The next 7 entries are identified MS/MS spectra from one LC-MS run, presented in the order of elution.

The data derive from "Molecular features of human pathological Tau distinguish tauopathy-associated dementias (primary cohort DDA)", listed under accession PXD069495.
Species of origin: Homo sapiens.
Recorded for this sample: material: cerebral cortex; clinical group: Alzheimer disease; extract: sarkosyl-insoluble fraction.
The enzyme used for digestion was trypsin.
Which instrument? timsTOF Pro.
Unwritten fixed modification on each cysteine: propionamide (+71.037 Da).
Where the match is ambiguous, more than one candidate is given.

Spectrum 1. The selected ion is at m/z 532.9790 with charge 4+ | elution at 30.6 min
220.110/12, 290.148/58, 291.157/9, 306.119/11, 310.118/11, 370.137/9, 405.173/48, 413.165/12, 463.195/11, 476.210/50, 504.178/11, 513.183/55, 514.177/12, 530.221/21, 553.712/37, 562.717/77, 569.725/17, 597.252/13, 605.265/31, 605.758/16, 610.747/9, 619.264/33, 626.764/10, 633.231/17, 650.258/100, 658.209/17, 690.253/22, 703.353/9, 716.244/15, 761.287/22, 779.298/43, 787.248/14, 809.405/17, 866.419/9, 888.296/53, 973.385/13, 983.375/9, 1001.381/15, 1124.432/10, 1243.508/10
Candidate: VHTECCHGDLLECADDR
Assignment confidence: 90%
Calculated monoisotopic mass: 2127.8772 Da
Mass error: +4.5 ppm
Share of listed intensity explained: 52%
Stretches of unproven order: V1-D9, D16-R17
Explained peaks: 650.258 y5+; 562.717 b9++; 290.148 y2+; 476.210 y4+; 405.173 y3+; 779.298 y6+; 553.712 b9-H2O++; 619.264 b10++; 761.287 y6-H2O+; 633.231 y5-NH3+; 310.118 int(HGD); 1124.432 b9+

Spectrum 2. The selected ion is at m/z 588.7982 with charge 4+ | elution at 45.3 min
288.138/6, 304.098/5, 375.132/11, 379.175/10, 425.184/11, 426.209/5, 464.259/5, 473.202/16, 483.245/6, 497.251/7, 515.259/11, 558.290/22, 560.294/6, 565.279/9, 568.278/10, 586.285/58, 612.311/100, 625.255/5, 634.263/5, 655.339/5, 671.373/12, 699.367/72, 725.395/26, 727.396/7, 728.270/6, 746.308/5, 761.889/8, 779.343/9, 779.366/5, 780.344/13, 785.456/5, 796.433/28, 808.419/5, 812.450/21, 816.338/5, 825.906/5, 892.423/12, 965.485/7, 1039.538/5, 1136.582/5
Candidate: KDDGGIIICEAQNQALPSGHSK
Assignment confidence: 90%
Calculated monoisotopic mass: 2351.1540 Da
Mass error: +4.1 ppm
Share of listed intensity explained: 73%
Stretches of unproven order: K1-G5, C9-Q14, S18-K22
Explained peaks: 612.311 y6+; 699.367 b7+; 586.285 b6+; 796.433 y8+; 725.395 y7+; 558.290 a6+; 812.450 b8+; 473.202 b5+; 671.373 a7+; 375.132 int(CEA); 515.259 y5+; 568.278 b6-H2O+; 379.175 int(PSGH); 497.251 y5-H2O+; 288.138 int(IC); 304.098 int(CE)

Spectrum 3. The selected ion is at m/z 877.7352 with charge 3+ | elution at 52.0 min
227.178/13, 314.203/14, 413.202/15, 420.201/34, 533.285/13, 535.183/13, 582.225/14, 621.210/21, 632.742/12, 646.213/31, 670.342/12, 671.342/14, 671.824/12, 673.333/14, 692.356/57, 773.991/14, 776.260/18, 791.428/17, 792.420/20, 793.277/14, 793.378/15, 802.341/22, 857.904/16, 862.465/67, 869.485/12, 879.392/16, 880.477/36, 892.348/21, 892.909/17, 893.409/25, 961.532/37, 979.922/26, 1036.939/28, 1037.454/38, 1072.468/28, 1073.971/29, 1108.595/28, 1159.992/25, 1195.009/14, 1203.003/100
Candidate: IISCANCAENEEGCTPLHLACR
Assignment confidence: 90%
Calculated monoisotopic mass: 2630.1709 Da
Mass error: +4.9 ppm
Share of listed intensity explained: 39%
Stretches of unproven order: A8-T15, P16-L17, A20-R22
Explained peaks: 1203.003 y20++; 880.477 y7+; 420.201 y3+; 1072.468 y18++; 1036.939 y17++; 979.922 y16++; 893.409 y15++ M+1; 802.341 y20+++; 892.909 y15++; 314.203 b3+; 673.333 b6+; 533.285 y4+; 227.178 b2+; 670.342 y5+

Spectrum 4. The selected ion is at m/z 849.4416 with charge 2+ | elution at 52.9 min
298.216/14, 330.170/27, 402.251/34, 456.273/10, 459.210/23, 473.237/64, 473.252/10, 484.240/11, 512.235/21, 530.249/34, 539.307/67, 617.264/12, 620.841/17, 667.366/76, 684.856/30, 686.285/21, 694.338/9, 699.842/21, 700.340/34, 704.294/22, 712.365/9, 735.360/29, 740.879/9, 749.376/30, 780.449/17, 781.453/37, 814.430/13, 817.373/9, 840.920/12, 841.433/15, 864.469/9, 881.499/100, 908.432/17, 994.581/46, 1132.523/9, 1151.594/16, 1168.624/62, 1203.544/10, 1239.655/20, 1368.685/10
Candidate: SIEEACLTLQHLNR
Assignment confidence: 99%
Calculated monoisotopic mass: 1696.8567 Da
Mass error: +7.1 ppm
Share of listed intensity explained: 67%
Stretches of unproven order: S1-I2, L12-R14
Explained peaks: 881.499 y7+; 667.366 y5+; 539.307 y4+; 1168.624 y9+; 994.581 y8+; 530.249 b5+; 402.251 y3+; 684.856 y11++; 749.376 y12++; 330.170 b3+; 459.210 b4+; 704.294 b6+; 512.235 b5-H2O+; 686.285 b6-H2O+; 1239.655 y10+; 780.449 y6+; 1151.594 y9-NH3+; 840.920 prec-NH3++; 1368.685 y11+; 740.879 y12-NH3++; 817.373 b7+; 864.469 y7-NH3+

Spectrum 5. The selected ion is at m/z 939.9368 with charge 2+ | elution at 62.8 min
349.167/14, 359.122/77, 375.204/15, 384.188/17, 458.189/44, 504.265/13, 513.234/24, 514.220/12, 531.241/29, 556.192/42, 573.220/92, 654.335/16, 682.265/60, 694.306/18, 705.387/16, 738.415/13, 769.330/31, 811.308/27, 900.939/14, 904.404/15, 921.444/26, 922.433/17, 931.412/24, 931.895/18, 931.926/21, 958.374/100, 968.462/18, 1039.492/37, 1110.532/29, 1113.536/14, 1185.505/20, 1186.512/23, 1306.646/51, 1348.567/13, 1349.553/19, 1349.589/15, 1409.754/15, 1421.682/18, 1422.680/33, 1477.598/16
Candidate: NDEVDPVAASAEYELEK
Assignment confidence: 90%
Calculated monoisotopic mass: 1877.8531 Da
Mass error: +3.2 ppm
Share of listed intensity explained: 41%
Stretches of unproven order: N1-E3, P6-V7, S10-K17
Explained peaks: 573.220 b5+; 359.122 b3+; 1306.646 y12+; 458.189 b4+; 556.192 b5-NH3+; 1039.492 y9+; 769.330 b7+; 1110.532 y10+; 931.412 prec-NH3++; 968.462 y8+; 1421.682 y13+

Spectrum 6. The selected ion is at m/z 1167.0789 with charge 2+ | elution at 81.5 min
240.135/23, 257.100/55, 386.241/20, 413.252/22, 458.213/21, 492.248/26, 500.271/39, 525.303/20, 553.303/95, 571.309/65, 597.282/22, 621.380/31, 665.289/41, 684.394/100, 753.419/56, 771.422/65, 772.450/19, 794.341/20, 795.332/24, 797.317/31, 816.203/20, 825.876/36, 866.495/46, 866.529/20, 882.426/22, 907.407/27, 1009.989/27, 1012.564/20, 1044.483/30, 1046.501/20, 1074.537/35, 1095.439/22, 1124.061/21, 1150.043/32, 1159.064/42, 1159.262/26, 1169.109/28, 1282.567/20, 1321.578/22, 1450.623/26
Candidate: DALLSALSIQNYHLECNETK
Assignment confidence: 90%
Calculated monoisotopic mass: 2332.1369 Da
Mass error: +2.7 ppm
Share of listed intensity explained: 47%
Stretches of unproven order: D1-S5, I9-Q10, N11-Y12, C16-K20
Explained peaks: 684.394 b7+; 553.303 b6-H2O+; 571.309 b6+; 771.422 b8+; 753.419 b8-H2O+; 866.495 b9-H2O+; 665.289 y5+; 500.271 b5+; 1044.483 y8+; 907.407 y7+; 1321.578 y10+; 794.341 y6+; 1012.564 b10+

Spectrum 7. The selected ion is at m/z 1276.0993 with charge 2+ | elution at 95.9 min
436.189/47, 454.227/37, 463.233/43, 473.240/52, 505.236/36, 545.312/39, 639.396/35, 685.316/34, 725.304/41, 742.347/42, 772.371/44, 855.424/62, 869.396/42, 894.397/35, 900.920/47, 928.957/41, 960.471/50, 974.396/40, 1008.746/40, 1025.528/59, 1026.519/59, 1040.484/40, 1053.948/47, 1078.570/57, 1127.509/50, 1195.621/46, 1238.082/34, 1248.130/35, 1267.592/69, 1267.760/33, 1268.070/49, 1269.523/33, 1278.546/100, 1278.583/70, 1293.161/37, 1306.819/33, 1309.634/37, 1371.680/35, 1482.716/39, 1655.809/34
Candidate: TGLSNPDGLAVDWVGGNLYWCDK
Assignment confidence: 90%
Calculated monoisotopic mass: 2550.1849 Da
Mass error: -0.3 ppm
Share of listed intensity explained: 27%
Stretches of unproven order: T1-N5, P6-D7, A10-V11, D12-G15, G16-W20, C21-K23
Explained peaks: 1267.592 prec-NH3++; 855.424 b9+; 1025.528 b11+; 473.240 b5+; 436.189 y3+; 463.233 int(LYW); 742.347 b8+; 725.304 b8-NH3+; 1482.716 b15+; 685.316 b7+